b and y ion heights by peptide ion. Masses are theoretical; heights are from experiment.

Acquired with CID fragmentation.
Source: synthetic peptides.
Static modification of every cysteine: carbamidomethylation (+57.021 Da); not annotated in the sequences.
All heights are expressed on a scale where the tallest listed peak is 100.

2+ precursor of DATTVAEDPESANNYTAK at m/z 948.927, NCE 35
[1750.740]=5 <b17+>; [1710.782]=1 <y16+>; [1679.703]=3 <b16+>; [1609.734]=1 <y15+>; [1578.655]=12 <b15+>; [1508.686]=7 <y14+>; [1415.592]=5 <b14+>; [1409.618]=75 <y13+>; [1338.581]=38 <y12+>; [1301.549]=3 <b13+>;
[1209.538]=67 <y11+>; [1187.506]=9 <b12+>; [1116.469]=4 <b11+>; [1094.511]=100 <y10+>; [1029.437]=7 <b10+>; [997.458]=3 <y9+>; [900.395]=1 <b9+>; [891.413]=1 <y17++>; [868.416]=16 <y8+>; [855.894]=6 <y16++>;
[805.371]=8 <y15++>; [803.342]=21 <b8+>; [781.384]=9 <y7+>; [754.847]=4 <y14++>; [710.347]=17 <y6+>; [705.313]=2 <y13++>; [688.315]=11 <b7+>; [605.273]=1 <y11++>; [596.304]=4 <y5+>; [559.272]=7 <b6+>;
[547.759]=1 <y10++>; [499.233]=1 <y9++>; [488.235]=9 <b5+>; [482.261]=5 <y4+>; [389.167]=1 <b4+>; [319.198]=5 <y3+>; [288.119]=1 <b3+>

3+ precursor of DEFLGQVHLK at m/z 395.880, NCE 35
[926.437]=1 <b8+>; [794.488]=1 <y7+>; [690.309]=1 <b6+>; [681.404]=5 <y6+>; [624.383]=1 <y5+>; [562.251]=1 <b5+>; [535.803]=2 <y9++>; [520.264]=1 <b9++>; [505.229]=1 <b4+>; [496.324]=2 <y4+>;
[471.282]=100 <y8++>; [463.722]=1 <b8++>; [397.748]=1 <y7++>; [392.145]=1 <b3+>; [341.206]=18 <y6++>; [312.695]=1 <y5++>; [260.197]=1 <y2+>; [248.666]=1 <y4++>; [245.077]=18 <b2+>; [199.132]=3 <y3++>;
[147.113]=1 <y1+>

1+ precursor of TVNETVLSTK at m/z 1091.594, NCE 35
[990.547]=4 <y9+>; [945.489]=12 <b9+>; [891.478]=76 <y8+>; [844.441]=19 <b8+>; [777.435]=25 <y7+>; [757.409]=34 <b7+>; [648.393]=59 <y6+>; [644.325]=33 <b6+>; [547.345]=48 <y5+>; [545.257]=18 <b5+>;
[448.277]=100 <y4+>; [444.209]=24 <b4+>; [335.193]=14 <y3+>; [315.166]=3 <b3+>

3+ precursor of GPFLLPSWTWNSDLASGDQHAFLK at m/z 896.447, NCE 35
[1789.850]=1 <y16+>; [1688.803]=1 <y15+>; [1685.832]=1 <b15+>; [1614.795]=1 <b14+>; [1502.723]=2 <y14+>; [1501.711]=1 <b13+>; [1388.680]=2 <y13+>; [1386.684]=1 <b12+>; [1315.656]=1 <y23++>; [1301.648]=2 <y12+>;
[1271.114]=8 <b23++>; [1214.572]=1 <b22++>; [1186.621]=4 <y11+>; [1185.609]=2 <b10+>; [1141.037]=5 <b21++>; [1105.519]=3 <b20++>; [1073.537]=8 <y10+>; [1031.984]=4 <y18++>; [1002.500]=8 <y9+>; [999.530]=4 <b9+>;
[915.468]=2 <y8+>; [858.447]=5 <y7+>; [743.420]=6 <y6+>; [712.403]=4 <b7+>; [694.844]=3 <y13++>; [625.371]=3 <b6+>; [615.361]=1 <y5+>; [593.814]=2 <y11++>; [537.272]=4 <y10++>; [528.318]=100 <b5+>;
[478.302]=2 <y4+>; [458.238]=2 <y8++>; [415.234]=18 <b4+>; [407.265]=2 <y3+>; [302.150]=6 <b3+>; [260.197]=1 <y2+>

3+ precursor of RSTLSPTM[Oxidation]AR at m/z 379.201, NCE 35
[890.440]=1 <b8+>; [791.408]=1 <y7+>; [678.324]=1 <y6+>; [642.357]=2 <b6+>; [591.292]=22 <y5+>; [545.304]=80 <b5+>; [494.239]=4 <y4+>; [490.247]=1 <y9++>; [481.242]=1 <b9++>; [458.272]=58 <b4+>;
[445.724]=4 <b8++>; [396.208]=1 <y7++>; [393.191]=3 <y3+>; [372.206]=1 <b7++>; [345.188]=9 <b3+>; [339.666]=19 <y6++>; [321.682]=3 <b6++>; [296.150]=100 <y5++>; [273.156]=52 <b5++>; [247.623]=1 <y4++>;
[246.156]=2 <y2+>; [244.140]=1 <b2+>; [229.640]=3 <b4++>; [197.099]=1 <y3++>; [175.119]=1 <y1+>; [173.098]=1 <b3++>